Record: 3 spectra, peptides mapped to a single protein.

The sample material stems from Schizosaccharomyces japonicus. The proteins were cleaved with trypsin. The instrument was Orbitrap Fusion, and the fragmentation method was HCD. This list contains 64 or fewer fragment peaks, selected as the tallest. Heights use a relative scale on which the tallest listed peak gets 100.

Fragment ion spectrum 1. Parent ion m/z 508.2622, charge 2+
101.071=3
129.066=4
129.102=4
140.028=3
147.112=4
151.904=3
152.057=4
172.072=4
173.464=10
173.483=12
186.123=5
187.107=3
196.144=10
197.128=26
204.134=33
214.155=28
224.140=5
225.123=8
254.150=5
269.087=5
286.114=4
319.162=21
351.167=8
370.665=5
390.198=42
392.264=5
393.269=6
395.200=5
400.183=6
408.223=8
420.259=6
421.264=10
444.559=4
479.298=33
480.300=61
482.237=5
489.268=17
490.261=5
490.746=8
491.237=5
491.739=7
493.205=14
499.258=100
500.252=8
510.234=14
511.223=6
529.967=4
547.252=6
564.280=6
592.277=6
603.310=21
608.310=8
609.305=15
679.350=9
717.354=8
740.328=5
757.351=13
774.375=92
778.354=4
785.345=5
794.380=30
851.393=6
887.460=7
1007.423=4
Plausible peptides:
* QIGNNVADGK (high, 99%)
Interpreted peaks: y(1) at 147.112; y(2) at 204.134; y(3) at 319.162; y(4) at 390.198; y(5) at 489.268; y(6) at 603.310; y(7) at 717.354; y(8) at 774.375; y(9) at 887.460; y(1)-H2O at 129.102; y(2)-H2O at 186.123; y(2)-NH3 at 187.107; y(8)-NH3 at 757.351; b(2)-H2O at 224.140; b(2)-NH3 at 225.123; b(5)-NH3 at 510.234; b(6)-H2O at 608.310; b(6)-NH3 at 609.305; b(7)-H2O at 679.350; b(8)-H2O at 794.380; a(1) at 101.071; a(2) at 214.155; p-H2O++ at 499.258; int. GN at 172.072; int. GNN at 286.114; int. NVAD at 400.183

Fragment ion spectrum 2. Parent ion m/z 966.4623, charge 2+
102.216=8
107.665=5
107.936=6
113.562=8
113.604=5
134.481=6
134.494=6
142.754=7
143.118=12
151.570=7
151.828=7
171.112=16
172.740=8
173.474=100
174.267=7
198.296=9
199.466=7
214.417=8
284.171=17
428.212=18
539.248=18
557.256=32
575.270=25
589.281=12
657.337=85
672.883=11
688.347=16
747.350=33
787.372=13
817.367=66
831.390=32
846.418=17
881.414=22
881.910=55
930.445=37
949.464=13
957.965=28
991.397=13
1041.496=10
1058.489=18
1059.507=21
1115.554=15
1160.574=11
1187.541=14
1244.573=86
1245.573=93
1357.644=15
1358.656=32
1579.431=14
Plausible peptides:
* AVTSSEIGEQIC(cam)PFEHK (high, 99%)
Interpreted peaks: y(2) at 284.171; y(5) at 657.337; y(6) at 817.367; y(7) at 930.445; y(8) at 1058.489; y(9) at 1187.541; y(10) at 1244.573; y(11) at 1357.644; y(13)++ at 787.372; y(15)++ at 881.414; b(2) at 171.112; b(6) at 575.270; b(7) at 688.347; b(11) at 1115.554; y(8)-NH3 at 1041.496; b(5)-H2O at 428.212; b(6)-H2O at 557.256; a(2) at 143.118; p-NH3++ at 957.965; y(10) M+1 at 1245.573

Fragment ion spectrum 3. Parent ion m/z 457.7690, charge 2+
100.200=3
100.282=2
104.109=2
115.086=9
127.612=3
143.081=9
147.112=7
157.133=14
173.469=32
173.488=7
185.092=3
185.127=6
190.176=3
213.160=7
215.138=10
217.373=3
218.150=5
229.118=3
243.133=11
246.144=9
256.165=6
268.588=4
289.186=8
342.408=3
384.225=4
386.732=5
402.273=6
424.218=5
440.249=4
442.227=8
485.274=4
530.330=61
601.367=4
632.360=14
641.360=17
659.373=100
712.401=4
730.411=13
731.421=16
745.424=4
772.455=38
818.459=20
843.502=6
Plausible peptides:
* AAIEGALAAK (high, 99%)
Interpreted peaks: y(1) at 147.112; y(2) at 218.150; y(3) at 289.186; y(4) at 402.273; y(6) at 530.330; y(7) at 659.373; y(8) at 772.455; y(8)++ at 386.732; b(2) at 143.081; b(3) at 256.165; b(5) at 442.227; y(7)-H2O at 641.360; b(5)-H2O at 424.218; a(2) at 115.086; int. AI-CO at 157.133; int. AI at 185.127; int. IE-CO at 215.138; int. IE at 243.133

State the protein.
Multifunctional fusion protein (put2, B6K1X2).

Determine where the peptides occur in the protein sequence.
AVTSSEIGEQICPFEHK (53-69), AAIEGALAAK (85-94), QIGNNVADGK (279-288).

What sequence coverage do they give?
The sequence coverage is 37 of 549 residues, equal to 7%.